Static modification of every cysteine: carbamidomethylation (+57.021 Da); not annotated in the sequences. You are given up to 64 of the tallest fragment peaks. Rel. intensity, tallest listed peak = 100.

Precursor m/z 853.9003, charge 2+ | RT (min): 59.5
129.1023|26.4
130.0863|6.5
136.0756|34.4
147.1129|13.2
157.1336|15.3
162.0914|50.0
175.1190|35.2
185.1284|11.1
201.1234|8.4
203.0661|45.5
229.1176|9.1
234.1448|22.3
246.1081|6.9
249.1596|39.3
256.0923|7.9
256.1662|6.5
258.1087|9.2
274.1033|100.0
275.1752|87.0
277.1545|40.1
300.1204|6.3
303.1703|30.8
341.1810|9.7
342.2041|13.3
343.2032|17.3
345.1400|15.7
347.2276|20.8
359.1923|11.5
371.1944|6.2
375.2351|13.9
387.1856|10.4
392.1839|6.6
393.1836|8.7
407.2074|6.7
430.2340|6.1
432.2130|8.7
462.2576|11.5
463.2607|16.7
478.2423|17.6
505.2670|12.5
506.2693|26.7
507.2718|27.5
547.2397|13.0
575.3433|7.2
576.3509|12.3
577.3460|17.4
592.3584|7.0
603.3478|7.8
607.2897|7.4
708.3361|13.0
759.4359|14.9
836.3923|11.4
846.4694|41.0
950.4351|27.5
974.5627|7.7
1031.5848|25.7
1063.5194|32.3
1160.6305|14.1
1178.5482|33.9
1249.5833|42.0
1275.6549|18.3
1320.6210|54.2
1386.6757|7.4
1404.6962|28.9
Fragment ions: {"175.1190": "y(1)", "203.0661": "b(2)", "246.1081": "a(3)", "256.0923": "b(3)-H2O", "256.1662": "int. AIA", "258.1087": "int. AAD", "274.1033": "b(3)", "359.1923": "a(4)", "371.1944": "int. DAIA", "387.1856": "b(4)", "407.2074": "y(3)", "478.2423": "y(4)", "607.2897": "y(5)", "708.3361": "y(6)", "836.3923": "y(7)", "950.4351": "y(8)", "1063.5194": "y(9)", "1178.5482": "y(10)", "1249.5833": "y(11)", "1320.6210": "y(12)"}
Best hit: SDAIAADLNQTEATMR
Match confidence: highly likely, 90%
Modifications: none | Calculated mass: 1705.7941 Da | Precursor mass error: -4.7 ppm | Share of listed intensity explained: 37% | Organism: Treponema denticola | Measured neutral mass: 1705.786 Da | Residues whose order the peaks leave open: S1-D2, T14-M15

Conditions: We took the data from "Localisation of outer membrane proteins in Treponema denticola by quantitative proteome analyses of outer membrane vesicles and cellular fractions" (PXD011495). The sample was prepared from Treponema denticola ATCC 35405. Label-free proteomics of Treponema denticola outer membrane vesicles and cellular fractions to localise outer membrane proteins and lipoproteins. Whole cell samples are compared with other fractions across replicates. The sample: strain: ATCC 35405. The peptides come from proteins digested with trypsin. The measurements were made on Q Exactive.